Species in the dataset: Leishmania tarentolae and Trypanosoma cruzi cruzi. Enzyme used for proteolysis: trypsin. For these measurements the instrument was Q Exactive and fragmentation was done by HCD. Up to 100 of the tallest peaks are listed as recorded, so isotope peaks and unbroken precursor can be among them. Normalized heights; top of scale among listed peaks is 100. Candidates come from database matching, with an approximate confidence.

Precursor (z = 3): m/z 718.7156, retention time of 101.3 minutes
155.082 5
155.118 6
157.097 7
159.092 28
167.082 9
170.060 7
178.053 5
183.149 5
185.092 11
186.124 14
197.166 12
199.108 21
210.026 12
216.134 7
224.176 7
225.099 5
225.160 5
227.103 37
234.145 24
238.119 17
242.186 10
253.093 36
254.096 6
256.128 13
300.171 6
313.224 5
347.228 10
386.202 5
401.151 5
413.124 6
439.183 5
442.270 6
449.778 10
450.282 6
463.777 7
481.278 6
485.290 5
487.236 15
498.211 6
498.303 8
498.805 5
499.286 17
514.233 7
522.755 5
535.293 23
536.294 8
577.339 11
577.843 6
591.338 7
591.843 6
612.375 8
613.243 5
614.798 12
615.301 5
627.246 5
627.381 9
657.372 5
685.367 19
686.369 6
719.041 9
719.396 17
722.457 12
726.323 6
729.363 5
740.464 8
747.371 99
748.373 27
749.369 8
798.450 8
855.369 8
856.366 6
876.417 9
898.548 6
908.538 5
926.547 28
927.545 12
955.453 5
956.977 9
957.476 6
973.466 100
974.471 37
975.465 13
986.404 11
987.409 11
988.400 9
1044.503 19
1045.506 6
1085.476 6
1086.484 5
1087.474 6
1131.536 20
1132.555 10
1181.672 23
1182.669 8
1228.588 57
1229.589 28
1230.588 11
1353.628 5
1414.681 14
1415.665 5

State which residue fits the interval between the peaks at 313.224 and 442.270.
The observed gap, 129.046, agrees with the residue mass of glutamate (E), 129.043.

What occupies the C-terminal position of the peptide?
Lysine, i.e. K.

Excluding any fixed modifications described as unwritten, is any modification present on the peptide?
No reportable modification.

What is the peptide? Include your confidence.
KLAEGKLWPSAPEPDGMLSK, 0.99

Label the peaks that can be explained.
mz,ion
234.145,y2
347.228,y3
535.293,y5
747.371,y7
876.417,y8
973.466,y9
487.236,y9++
1044.503,y10
522.755,y10++
1131.536,y11
1228.588,y12
614.798,y12++
956.977,y18++
242.186,b2
313.224,b3
442.270,b4
499.286,b5
627.381,b6
740.464,b7
926.547,b8
463.777,b8++
1181.672,b11
591.338,b11++
216.134,y2-H2O
729.363,y7-H2O
955.453,y9-H2O
224.176,b2-H2O
225.160,b2-NH3
481.278,b5-H2O
722.457,b7-H2O
908.538,b8-H2O
898.548,a8
157.097,int(PS-CO)
167.082,int(PS-H2O)
185.092,int(PS)
186.124,int(GK)
199.108,int(PE-CO)
227.103,int(PE)
238.119,int(PSA-H2O)
256.128,int(PSA)
300.171,int(LW)
386.202,int(AEGK)
401.151,int(PDGM)
439.183,int(PEPD)
485.290,int(GKLW)
514.233,int(PDGML)
627.246,int(PEPDGM)
159.092,imm W
536.294,y5 isotope
591.843,b11++ isotope
615.301,y12++ isotope
748.373,y7 isotope
927.545,b8 isotope
957.476,y18++ isotope
974.471,y9 isotope
1045.506,y10 isotope
1182.669,b11 isotope
1229.589,y12 isotope
1230.588,y12 2nd isotope
Further peaks fit a co-eluting peptide: DHC[Carbamidomethyl]MAGKGPIVMELDC[Carbamidomethyl]YR, 3+, precursor 717.99. Ions: b2 253.093, b3 413.124, y3 498.211, y4 613.243, y5 726.323, y6 855.369, y7 986.404, y8 1085.476